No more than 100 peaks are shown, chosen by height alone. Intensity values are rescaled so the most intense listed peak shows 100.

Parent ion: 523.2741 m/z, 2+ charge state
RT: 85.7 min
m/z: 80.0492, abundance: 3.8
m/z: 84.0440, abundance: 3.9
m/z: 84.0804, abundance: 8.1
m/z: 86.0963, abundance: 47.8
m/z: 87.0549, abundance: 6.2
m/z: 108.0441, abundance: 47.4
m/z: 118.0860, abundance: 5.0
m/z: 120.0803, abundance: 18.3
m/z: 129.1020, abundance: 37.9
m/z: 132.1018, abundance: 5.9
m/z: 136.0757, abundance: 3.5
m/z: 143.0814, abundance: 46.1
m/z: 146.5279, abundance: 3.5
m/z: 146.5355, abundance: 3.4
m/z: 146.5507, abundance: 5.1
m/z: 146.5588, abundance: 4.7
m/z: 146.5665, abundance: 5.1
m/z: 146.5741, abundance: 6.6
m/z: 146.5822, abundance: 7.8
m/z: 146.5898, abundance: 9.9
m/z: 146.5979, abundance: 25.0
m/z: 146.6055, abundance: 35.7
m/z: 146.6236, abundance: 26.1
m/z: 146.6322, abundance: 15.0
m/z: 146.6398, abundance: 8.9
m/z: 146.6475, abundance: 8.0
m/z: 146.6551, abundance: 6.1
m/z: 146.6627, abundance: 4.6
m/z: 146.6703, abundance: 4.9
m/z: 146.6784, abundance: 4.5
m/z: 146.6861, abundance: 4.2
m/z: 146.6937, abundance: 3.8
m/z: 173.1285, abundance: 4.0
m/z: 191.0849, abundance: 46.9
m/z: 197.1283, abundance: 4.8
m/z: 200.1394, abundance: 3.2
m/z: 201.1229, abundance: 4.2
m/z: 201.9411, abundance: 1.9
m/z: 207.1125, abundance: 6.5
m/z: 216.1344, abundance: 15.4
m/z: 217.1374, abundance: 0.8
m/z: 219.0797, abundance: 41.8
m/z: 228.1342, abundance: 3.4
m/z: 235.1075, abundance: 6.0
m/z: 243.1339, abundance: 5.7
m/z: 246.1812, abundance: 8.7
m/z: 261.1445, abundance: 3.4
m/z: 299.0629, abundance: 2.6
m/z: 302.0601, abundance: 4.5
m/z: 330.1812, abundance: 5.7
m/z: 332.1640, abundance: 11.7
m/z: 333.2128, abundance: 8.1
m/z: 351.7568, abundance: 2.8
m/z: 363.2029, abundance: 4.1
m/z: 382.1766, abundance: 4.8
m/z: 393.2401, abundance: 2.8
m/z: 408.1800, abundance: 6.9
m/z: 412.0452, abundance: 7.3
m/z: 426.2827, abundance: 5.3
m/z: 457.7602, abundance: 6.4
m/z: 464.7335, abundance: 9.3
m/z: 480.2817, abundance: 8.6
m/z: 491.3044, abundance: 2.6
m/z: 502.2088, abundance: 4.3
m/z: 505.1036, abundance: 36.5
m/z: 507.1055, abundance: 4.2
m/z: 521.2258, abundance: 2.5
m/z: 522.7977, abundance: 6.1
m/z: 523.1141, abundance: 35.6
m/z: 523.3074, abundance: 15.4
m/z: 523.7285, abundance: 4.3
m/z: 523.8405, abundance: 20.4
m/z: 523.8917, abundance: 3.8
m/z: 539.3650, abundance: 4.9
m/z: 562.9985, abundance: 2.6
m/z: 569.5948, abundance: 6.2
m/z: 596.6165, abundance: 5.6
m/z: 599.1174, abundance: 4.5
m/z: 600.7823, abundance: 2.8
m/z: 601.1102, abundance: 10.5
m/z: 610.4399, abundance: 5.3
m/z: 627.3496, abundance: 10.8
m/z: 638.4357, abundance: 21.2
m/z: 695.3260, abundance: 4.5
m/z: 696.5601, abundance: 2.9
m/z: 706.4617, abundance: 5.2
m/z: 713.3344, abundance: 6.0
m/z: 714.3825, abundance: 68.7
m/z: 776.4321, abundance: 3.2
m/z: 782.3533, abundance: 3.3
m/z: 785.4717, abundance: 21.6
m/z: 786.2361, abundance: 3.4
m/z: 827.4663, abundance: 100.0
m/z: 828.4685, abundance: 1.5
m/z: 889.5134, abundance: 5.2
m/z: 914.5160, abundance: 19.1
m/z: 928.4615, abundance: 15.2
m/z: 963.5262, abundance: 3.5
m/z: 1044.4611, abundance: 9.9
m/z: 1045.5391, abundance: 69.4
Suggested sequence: SMISFFSKV
Assignment confidence: 99%
Chemical formula: C49H76N10O13S | Theoretical neutral mass: 1044.5314 Da | Precursor mass error: +2.1 ppm | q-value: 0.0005 | From protein: Protein maestro (MRO, Q9BYG7) | Taxon: Homo sapiens | Observed mass: 1044.534 Da
Interpreted peaks: 118.0860 [y1], 246.1812 [y2], 333.2128 [y3], 480.2817 [y4], 627.3496 [y5], 714.3825 [y6], 827.4663 [y7], 219.0797 [b2], 332.1640 [b3], 713.3344 [b6], 928.4615 [b8], 464.7335 [b8^2], 695.3260 [b6-18], 782.3533 [b7-18], 191.0849 [a2], 1045.5391 [p], 363.2029 [int. FSK], 382.1766 [int. SFF], 84.0804 [immonium K-17], 86.0963 [immonium L/I], 120.0803 [immonium F], 828.4685 [y7+i]
Probable co-eluting peptide: GVLRLVM[Oxidation]EL (2+), giving 132.1018 [y1], 261.1445 [y2], 408.1800 [y3], 426.2827 [b4], 539.3650 [b5], 638.4357 [b6], 776.4321 [y6], 785.4717 [b7], 889.5134 [y7], 914.5160 [b8]

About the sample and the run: Biological source: Homo sapiens. Recorded for this sample: run type: fraction series; strain: SK-N-MC expressing HLA-A*02:01; material: cells; health: Ewing sarcoma; treatment: untreated; extract: HLA class I peptides (bb7.2 immunoprecipitation); fraction: 9. These peptides were analyzed without prior protease digestion. Instrument: Orbitrap Fusion.